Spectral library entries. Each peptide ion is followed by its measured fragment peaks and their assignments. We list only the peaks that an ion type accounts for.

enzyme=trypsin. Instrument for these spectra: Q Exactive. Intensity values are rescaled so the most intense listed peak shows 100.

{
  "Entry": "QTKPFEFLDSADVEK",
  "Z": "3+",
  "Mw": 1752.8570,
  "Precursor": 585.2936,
  "peaks": [[129.103,69,"y1-H2O"],[130.087,19,"y1-NH3"],[147.113,28,"y1"],[258.145,28,"y2-H2O"],[274.103,12,"int DSA"],[276.156,15,"y2"],[286.140,12,"int ADV"],[374.172,20,"int PFE"],[375.224,18,"y3"],[389.131,20,"int DSAD"],[490.252,14,"y4"],[561.290,17,"y5"],[602.326,100,"b5"],[648.320,43,"y6"],[763.347,83,"y7"],[860.437,25,"b7-H2O"],[861.417,18,"b7-NH3"],[876.432,34,"y8"]]
}
Confidence in the match: 0.99